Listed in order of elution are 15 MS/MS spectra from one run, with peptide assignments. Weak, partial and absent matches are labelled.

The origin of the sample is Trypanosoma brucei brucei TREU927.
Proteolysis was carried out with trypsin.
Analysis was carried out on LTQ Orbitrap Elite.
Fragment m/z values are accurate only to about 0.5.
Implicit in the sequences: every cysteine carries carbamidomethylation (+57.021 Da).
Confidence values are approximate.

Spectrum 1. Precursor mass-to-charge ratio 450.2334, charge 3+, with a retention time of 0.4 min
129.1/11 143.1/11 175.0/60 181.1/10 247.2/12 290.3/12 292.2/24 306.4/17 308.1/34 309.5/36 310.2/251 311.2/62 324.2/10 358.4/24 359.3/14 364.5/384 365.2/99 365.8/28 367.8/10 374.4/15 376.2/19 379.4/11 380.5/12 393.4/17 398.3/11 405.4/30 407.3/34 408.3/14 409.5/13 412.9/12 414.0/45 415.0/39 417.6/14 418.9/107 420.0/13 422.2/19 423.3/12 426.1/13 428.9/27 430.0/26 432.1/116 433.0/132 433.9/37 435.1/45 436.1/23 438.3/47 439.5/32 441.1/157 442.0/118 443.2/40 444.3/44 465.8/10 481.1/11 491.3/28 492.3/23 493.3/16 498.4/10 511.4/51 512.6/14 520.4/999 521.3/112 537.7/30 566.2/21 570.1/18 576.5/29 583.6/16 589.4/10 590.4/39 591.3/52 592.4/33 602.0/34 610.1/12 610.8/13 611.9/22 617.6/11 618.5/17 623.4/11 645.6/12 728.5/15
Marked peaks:
y2-H2O	292.2
y2	310.2
y10^3	364.5
b4	443.2
b10^2	520.4
b11^2	602.0
Rank 1: RTGKPADTPDYK (tentative, 50%)

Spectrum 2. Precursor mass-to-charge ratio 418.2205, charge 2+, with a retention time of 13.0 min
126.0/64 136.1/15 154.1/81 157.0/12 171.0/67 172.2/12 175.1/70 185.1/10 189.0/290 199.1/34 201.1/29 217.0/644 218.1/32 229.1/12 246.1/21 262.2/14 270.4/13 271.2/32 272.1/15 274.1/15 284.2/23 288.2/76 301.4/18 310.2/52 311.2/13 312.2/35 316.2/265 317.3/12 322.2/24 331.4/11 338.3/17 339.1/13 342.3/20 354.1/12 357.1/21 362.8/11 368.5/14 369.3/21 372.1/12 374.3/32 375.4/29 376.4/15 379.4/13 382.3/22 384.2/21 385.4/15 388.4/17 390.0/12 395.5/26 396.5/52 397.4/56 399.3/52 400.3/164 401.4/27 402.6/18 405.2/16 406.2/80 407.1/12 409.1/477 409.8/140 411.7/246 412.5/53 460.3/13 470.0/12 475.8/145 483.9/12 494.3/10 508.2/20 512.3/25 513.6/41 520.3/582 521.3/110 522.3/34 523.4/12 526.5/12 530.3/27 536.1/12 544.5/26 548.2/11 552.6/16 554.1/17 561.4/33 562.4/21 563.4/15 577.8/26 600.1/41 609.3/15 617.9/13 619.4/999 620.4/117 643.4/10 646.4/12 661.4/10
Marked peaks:
y1	175.1
a2	189.0
b2-H2O	199.1
b2	217.0
y2-NH3	271.2
b3	316.2
prec-H2O^2	409.1
y4	520.3
y4 iso1	521.3
y5	619.4
y5 iso1	620.4
Rank 1: SEVTMLR (tentative, 55%)

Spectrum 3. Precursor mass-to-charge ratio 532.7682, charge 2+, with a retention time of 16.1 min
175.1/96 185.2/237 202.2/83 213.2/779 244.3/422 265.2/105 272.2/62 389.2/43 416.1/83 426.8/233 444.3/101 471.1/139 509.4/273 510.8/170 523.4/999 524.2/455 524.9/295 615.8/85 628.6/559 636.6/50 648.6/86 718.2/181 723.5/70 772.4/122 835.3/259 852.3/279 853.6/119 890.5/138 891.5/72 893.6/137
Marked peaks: none
Rank 1: unknown

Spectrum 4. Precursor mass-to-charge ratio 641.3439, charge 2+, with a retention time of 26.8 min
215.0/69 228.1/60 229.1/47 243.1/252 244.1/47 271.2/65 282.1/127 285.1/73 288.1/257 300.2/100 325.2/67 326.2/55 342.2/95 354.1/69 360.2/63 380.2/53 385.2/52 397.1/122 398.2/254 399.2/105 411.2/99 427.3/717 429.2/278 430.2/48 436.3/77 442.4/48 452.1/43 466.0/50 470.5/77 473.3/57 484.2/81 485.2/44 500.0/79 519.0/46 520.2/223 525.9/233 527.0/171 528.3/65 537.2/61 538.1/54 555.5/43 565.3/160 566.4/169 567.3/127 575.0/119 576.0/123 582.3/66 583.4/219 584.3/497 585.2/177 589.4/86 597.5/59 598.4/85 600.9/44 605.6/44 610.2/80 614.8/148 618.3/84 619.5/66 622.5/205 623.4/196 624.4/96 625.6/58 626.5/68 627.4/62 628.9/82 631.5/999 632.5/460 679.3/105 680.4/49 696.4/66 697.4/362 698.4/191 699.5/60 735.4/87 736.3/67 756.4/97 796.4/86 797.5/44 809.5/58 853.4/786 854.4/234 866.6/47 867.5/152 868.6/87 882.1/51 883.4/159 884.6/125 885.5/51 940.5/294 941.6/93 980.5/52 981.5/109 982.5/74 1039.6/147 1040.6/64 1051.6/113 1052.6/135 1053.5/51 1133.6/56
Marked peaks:
b2	243.1
y2-H2O	285.1
b3	342.2
y3	360.2
b4-H2O	411.2
y8^2	427.3
b4	429.2
b4 iso1	430.2
y4	473.3
y7	756.4
b8	809.5
y8	853.4
y8 iso1	854.4
y9	940.5
y9 iso1	941.6
y10	1039.6
y10 iso1	1040.6
Rank 1: LEVSPPADIGQR (good, 95%)
Monoisotopic mass: 1280.6725 Da; Organism: Trypanosoma brucei; Order not shown by the fragments: L1-E2, P6-D8, G10-R12

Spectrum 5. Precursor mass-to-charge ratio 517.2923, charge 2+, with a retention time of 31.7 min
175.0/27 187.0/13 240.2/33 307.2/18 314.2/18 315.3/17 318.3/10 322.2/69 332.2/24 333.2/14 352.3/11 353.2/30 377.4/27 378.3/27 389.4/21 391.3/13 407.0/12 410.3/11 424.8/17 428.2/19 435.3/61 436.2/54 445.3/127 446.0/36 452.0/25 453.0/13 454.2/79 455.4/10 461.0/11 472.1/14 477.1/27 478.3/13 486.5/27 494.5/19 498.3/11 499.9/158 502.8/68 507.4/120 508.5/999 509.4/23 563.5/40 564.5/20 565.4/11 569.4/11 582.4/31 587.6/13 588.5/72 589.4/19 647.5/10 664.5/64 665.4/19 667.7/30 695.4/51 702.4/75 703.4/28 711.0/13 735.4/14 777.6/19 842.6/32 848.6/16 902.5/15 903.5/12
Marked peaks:
y1	175.0
b2-NH3	240.2
y2	322.2
b3-NH3	353.2
y6^2	389.4
y3	435.3
b4-NH3	454.2
b4-NH3 iso1	455.4
prec-H2O^2	508.5
y4	563.5
y4 iso1	564.5
b5-NH3	582.4
y5	664.5
y5 iso1	665.4
b6-NH3	695.4
Rank 1: QQLTQLFR (firm, 99%)
Monoisotopic mass: 1032.5716 Da; Organism: Trypanosoma brucei; Order not shown by the fragments: none

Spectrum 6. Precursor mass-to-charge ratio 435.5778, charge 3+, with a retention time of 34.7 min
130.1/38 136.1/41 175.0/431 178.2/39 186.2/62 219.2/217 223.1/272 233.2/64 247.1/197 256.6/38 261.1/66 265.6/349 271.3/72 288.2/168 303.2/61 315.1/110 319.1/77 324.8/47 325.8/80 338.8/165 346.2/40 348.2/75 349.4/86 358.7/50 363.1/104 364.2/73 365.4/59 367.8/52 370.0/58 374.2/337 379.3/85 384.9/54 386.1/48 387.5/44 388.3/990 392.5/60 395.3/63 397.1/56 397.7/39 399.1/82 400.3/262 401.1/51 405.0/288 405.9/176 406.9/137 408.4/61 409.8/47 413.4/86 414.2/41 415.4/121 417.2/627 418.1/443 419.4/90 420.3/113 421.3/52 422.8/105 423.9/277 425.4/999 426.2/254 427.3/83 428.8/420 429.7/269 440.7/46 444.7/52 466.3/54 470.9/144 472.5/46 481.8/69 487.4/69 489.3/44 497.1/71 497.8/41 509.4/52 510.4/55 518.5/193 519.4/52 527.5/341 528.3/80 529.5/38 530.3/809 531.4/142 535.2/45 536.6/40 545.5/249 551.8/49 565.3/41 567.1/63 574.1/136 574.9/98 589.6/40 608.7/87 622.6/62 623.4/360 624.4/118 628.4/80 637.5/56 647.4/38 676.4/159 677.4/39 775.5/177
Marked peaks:
y1	175.0
y2	288.2
a3 or y5^2	315.1
b6^2	338.8
b7-H2O^2	379.3
b7^2	388.3
y3	417.2
y4	530.3
y4 iso1	531.4
b6	676.4
b6 iso1	677.4
b7	775.5
Rank 1: VKDADFVLEIR (good, 95%)
Monoisotopic mass: 1303.7136 Da; Organism: Trypanosoma brucei; Order not shown by the fragments: V1-F6

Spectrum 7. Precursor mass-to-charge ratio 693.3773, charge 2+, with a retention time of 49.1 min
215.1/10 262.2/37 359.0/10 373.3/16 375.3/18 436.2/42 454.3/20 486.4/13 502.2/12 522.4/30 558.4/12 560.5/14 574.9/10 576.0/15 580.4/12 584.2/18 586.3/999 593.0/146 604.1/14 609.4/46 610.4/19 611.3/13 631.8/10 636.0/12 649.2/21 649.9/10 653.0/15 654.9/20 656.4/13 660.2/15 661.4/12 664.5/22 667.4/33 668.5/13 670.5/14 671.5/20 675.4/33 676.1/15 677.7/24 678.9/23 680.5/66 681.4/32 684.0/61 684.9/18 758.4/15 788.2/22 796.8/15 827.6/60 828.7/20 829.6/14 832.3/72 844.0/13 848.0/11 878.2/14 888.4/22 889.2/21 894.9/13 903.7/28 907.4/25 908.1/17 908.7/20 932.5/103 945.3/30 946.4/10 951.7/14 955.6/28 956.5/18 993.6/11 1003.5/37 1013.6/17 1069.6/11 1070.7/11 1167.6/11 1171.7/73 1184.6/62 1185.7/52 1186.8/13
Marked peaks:
b5-H2O	436.2
b5	454.3
y10^2	586.3
y7	932.5
y8	1003.5
y10	1171.7
Rank 1: TLPAAPYWLPEK (tentative, 40%)

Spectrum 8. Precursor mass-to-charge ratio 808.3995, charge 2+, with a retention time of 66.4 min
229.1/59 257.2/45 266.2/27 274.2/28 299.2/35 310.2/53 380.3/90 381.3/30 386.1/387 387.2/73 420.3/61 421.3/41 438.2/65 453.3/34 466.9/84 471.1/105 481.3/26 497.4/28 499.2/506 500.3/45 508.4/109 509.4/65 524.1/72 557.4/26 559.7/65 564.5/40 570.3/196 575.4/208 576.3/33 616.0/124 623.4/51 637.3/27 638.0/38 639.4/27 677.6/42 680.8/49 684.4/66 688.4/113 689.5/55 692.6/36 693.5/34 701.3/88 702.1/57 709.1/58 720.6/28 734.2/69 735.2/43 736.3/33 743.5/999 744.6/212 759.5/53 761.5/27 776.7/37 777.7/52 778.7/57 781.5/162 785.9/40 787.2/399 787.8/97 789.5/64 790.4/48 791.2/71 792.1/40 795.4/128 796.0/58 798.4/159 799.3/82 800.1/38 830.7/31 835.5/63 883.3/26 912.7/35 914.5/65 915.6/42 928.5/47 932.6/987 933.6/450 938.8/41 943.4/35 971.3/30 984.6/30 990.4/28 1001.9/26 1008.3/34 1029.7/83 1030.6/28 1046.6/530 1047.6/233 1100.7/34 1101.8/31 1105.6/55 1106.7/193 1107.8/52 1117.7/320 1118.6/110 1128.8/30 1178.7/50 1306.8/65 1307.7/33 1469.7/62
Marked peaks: none
Rank 1: unidentified

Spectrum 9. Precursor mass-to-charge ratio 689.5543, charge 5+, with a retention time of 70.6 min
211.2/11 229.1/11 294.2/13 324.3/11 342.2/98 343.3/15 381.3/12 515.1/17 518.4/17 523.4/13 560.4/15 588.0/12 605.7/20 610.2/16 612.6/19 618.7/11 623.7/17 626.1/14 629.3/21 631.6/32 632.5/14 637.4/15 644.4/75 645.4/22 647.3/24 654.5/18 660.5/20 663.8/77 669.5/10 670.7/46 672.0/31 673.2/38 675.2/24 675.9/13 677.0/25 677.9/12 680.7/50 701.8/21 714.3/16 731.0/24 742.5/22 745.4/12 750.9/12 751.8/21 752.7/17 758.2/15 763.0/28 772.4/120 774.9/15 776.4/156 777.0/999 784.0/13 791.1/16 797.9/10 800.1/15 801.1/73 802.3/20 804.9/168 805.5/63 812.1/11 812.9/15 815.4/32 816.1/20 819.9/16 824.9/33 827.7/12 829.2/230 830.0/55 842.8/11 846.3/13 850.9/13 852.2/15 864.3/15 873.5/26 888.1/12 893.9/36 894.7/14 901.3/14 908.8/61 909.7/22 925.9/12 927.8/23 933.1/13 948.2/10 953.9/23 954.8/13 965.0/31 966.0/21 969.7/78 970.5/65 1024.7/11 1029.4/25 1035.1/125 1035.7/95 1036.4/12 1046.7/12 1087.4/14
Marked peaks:
b3	342.2
y5-H2O	629.3
y5	647.3
y17^2	965.0
y27^3	1035.1
Rank 1: MPIPVLDHQQIDKLADEVNELANNVEHHPK (good, 95%)
Monoisotopic mass: 3442.7303 Da; Organism: Trypanosoma brucei; Order not shown by the fragments: M1-I3, P4-K13, L14-V25, E26-K30

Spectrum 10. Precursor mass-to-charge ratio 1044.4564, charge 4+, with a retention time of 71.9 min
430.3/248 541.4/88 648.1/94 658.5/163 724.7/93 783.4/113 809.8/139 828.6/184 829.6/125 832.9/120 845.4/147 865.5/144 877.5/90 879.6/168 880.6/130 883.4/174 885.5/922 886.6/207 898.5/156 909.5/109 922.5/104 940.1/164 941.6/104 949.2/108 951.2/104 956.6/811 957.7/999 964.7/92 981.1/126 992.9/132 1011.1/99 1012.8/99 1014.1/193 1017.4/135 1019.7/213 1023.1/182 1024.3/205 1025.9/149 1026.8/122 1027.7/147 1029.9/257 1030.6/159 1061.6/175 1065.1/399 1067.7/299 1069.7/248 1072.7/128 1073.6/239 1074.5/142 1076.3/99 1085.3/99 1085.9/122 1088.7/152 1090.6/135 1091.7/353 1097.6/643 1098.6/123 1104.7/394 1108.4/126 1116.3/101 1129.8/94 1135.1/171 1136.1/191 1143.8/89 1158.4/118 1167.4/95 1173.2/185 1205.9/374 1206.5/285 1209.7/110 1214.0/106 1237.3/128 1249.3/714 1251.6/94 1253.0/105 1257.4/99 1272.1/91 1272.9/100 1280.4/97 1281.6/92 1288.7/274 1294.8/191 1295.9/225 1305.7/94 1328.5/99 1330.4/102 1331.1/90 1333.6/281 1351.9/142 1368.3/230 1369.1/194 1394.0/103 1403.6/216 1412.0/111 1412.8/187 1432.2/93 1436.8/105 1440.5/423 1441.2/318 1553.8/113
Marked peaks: none
Rank 1: no reliable match

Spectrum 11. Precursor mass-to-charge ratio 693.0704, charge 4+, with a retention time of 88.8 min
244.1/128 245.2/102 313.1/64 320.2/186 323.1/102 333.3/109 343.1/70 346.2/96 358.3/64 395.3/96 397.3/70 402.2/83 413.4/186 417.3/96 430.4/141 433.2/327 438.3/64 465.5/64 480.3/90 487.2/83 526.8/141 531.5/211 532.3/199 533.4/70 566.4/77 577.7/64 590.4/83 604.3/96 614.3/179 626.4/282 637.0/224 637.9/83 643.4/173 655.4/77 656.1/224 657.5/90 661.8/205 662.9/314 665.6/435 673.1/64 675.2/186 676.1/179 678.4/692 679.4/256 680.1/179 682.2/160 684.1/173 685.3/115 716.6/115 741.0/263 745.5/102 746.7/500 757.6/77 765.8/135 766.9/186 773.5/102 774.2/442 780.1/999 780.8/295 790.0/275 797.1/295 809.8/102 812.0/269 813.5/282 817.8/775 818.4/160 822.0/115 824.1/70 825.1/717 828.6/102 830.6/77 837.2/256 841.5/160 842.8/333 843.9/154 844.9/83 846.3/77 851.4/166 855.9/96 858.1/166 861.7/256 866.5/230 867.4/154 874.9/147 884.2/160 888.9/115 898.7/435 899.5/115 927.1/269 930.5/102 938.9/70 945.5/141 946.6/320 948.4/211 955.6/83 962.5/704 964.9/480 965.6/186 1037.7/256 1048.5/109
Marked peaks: none
Rank 1: not identified

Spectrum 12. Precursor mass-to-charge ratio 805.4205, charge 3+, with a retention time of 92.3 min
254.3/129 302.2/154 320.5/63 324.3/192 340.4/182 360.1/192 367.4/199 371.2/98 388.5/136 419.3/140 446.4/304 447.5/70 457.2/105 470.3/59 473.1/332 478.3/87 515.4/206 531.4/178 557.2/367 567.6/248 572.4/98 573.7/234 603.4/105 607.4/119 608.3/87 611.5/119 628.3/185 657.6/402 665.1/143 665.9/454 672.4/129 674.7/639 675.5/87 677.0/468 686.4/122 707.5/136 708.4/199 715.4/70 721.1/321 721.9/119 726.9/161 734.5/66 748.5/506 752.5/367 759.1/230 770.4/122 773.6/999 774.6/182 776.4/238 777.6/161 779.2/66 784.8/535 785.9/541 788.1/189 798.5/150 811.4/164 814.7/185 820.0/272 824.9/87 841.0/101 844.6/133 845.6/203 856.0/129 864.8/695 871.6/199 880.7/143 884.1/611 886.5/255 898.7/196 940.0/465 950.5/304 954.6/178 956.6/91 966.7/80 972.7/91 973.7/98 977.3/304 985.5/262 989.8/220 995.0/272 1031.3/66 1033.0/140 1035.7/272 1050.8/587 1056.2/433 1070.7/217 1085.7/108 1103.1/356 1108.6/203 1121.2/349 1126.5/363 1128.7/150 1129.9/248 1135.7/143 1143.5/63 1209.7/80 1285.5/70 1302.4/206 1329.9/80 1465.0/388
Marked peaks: none
Rank 1: no peptide assigned

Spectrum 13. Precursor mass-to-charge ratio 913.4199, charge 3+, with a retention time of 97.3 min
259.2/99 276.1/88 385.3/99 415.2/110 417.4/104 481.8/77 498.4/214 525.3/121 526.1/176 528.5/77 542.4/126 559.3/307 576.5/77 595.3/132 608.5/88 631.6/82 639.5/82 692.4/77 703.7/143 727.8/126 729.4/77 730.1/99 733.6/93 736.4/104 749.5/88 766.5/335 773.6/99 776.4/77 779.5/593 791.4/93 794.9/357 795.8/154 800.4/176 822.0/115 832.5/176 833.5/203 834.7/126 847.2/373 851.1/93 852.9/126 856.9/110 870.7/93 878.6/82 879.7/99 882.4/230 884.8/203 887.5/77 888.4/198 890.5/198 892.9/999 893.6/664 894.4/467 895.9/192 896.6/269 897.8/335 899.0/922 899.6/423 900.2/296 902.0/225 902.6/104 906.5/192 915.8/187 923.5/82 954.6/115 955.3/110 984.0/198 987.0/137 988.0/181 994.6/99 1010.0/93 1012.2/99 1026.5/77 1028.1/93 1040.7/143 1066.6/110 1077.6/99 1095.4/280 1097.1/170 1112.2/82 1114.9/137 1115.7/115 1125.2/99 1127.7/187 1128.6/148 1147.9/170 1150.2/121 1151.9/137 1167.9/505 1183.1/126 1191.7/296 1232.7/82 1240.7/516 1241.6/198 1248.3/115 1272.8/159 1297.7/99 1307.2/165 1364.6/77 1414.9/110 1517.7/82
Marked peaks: none
Rank 1: no peptide assigned

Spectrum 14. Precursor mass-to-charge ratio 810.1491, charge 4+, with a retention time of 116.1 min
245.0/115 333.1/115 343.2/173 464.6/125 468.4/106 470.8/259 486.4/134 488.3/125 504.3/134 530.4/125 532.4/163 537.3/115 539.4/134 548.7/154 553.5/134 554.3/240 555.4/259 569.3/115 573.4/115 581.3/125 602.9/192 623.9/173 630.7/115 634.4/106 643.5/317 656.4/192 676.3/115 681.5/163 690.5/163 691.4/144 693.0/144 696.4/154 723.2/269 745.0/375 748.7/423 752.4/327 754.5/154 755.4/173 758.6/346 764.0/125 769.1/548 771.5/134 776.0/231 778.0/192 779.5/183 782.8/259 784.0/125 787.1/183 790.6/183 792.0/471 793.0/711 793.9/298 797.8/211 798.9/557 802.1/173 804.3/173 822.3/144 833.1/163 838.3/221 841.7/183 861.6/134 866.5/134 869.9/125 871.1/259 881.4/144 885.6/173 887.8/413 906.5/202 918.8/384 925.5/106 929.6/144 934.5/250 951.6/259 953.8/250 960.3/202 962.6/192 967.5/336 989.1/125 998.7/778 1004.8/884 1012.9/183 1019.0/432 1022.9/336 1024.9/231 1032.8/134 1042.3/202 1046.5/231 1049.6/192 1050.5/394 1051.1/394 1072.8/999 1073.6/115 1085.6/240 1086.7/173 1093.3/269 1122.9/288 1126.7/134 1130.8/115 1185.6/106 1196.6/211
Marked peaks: none
Rank 1: unassigned

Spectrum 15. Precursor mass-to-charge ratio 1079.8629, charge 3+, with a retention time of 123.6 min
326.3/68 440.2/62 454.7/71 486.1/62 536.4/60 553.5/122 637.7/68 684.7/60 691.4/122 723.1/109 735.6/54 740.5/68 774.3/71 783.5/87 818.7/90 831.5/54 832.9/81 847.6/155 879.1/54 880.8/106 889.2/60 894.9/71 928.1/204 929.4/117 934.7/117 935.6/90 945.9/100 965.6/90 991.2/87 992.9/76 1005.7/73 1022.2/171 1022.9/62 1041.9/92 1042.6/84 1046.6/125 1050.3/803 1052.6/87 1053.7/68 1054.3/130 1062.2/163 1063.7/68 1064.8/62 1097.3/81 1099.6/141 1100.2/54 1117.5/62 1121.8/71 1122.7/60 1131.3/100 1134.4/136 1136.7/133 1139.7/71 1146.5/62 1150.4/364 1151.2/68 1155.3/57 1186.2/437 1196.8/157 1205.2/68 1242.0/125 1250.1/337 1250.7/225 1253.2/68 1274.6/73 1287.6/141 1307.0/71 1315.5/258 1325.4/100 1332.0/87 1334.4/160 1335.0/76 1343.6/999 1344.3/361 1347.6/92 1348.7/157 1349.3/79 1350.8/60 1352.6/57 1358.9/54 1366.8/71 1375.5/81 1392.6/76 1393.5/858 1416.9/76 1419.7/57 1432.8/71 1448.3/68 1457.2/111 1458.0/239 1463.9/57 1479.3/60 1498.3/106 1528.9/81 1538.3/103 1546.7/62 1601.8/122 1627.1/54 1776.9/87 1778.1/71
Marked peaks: none
Rank 1: unassigned